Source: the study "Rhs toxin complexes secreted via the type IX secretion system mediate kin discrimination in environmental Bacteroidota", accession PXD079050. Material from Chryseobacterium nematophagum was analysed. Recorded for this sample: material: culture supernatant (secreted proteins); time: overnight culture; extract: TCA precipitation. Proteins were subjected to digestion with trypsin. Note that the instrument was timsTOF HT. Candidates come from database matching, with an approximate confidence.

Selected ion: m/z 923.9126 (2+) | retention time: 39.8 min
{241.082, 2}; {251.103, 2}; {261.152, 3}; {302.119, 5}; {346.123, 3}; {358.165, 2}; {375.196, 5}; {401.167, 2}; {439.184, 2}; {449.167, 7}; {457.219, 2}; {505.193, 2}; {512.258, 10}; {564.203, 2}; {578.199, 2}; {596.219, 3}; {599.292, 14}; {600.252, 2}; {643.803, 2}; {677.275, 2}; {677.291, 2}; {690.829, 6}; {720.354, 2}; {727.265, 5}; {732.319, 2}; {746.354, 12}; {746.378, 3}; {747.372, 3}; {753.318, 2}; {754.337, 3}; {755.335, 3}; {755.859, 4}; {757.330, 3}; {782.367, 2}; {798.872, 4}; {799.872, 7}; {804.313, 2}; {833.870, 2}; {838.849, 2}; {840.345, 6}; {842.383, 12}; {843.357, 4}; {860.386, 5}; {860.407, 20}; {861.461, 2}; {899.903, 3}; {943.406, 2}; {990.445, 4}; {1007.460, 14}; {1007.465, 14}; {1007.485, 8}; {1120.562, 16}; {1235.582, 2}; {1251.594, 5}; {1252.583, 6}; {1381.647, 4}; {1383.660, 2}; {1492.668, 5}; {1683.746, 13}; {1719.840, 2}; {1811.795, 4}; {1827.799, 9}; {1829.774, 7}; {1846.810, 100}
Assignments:
261.152 y2
375.196 y3
512.258 y4
599.292 y5
746.354 y6
860.407 y7
1007.465 y8
1120.562 y9
1251.594 y10
690.829 y11^2
755.335 y12^2
798.872 y13^2
1683.746 y14
842.383 y14^2
251.103 b2
596.219 b5
727.265 b6
840.345 b7
990.445 y8-NH3
1492.668 y12-NH3
833.870 y14-NH3^2
449.167 b4-H2O
578.199 b5-H2O
1846.810 precursor
346.123 int SEE
Candidate: YSSEEMLFNFSHNNK
Match confidence: 99%
Theoretical neutral mass: 1845.7992 Da | Intensity explained: 67% | Cleavages seen: 13 of 14 | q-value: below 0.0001 | Observed mass: 1845.811 Da | Residues whose order the peaks leave open: N14-K15